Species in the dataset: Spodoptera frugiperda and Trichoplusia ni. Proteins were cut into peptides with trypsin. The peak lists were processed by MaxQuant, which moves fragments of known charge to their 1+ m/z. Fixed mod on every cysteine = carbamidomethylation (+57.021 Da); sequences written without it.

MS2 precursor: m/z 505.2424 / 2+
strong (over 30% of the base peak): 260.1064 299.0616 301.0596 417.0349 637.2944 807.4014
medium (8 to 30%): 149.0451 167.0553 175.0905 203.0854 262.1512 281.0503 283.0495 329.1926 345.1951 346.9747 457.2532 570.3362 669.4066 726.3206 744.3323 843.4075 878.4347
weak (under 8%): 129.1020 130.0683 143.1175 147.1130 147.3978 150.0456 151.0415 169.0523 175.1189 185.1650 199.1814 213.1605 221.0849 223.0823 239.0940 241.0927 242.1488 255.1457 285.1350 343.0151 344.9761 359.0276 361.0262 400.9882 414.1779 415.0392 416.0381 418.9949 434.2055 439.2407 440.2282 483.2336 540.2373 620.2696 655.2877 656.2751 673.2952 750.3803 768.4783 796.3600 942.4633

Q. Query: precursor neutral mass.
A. Mass (neutral) 1008.470 Da, computed as (m/z − 1.00728) × 2.

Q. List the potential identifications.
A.
1. MAGLPYDSR (confidence 99%)

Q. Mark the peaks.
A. a2 (175.0905), y1 (175.1189), b2 (203.0854), int. AGL (242.1488), b3 (260.1064), y2 (262.1512), y4 (540.2373), y5-NH3 (620.2696), y5 (637.2944), y6 (750.3803), y7 (807.4014), y8 (878.4347)

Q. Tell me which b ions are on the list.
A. b2 and b3.

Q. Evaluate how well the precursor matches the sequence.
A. Computed m/z 505.2422, giving +0.4 ppm error.